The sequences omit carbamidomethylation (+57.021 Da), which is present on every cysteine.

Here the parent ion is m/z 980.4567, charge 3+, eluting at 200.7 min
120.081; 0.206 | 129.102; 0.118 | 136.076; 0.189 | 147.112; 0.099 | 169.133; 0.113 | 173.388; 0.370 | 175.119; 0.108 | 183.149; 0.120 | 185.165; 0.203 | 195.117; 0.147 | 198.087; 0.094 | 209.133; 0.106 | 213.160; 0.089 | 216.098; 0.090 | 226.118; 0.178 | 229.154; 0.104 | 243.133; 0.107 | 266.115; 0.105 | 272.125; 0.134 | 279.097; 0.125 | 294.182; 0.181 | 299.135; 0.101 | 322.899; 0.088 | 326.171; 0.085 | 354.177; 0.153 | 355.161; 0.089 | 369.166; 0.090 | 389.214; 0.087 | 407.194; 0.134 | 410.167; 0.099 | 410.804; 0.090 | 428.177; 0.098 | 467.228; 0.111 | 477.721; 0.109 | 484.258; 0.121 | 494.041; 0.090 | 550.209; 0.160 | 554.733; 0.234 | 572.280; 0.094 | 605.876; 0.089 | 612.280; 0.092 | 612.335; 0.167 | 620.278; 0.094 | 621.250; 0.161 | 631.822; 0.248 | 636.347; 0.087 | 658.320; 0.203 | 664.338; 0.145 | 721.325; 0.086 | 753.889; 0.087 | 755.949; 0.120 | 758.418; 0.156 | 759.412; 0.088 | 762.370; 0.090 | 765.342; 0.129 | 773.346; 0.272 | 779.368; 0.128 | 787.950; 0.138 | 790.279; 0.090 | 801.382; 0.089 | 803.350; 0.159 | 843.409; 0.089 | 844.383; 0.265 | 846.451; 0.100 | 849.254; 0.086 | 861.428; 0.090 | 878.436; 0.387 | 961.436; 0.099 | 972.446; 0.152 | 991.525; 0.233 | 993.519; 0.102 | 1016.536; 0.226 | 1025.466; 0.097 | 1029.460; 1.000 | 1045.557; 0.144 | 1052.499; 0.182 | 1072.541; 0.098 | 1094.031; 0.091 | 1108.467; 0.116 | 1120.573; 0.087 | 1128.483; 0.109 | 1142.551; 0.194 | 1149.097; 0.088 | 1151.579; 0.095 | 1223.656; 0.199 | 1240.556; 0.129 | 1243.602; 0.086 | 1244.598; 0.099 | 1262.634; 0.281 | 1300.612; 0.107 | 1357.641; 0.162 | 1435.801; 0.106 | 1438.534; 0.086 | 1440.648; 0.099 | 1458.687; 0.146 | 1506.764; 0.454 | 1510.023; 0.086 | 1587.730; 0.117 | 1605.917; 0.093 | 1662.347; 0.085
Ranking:
1. VGDYDASLGTM[+15.9949]LLETGGTIGQADSSW[+3.9949]FK, 90%
Theoretical neutral mass: 2938.3542 Da
Precursor error: -2.0 ppm
Matched intensity: 35%
Cleavages seen: 17 of 27
Fragment matches:
  147.112 y1+
  294.182 y2+
  484.258 y3+
  658.320 y5+
  773.346 y6+
  844.383 y7+
  972.446 y8+
  1029.460 y9+
  1142.551 y10+
  1243.602 y11+
  1300.612 y12+
  1357.641 y13+
  1458.687 y14+
  1587.730 y15+
  272.125 b3+
  550.209 b5+
  621.250 b6+
  467.228 y3-NH3+
  477.721 y8-H2O++
  721.325 y14-NH3++
  1244.598 y24-NH3++
  803.350 b8-H2O+
  961.436 b10-H2O+
  1108.467 b11-H2O+
  129.102 a2+
  198.087 TGG-H2O internal
  216.098 TGG internal
  120.081 immonium F
  136.076 immonium Y

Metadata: Conditions of this sample: organism: human gut microbiota; material: fecal microbes (stool). Protein digestion was performed with trypsin. Note that the data were acquired on Orbitrap Fusion with HCD fragmentation.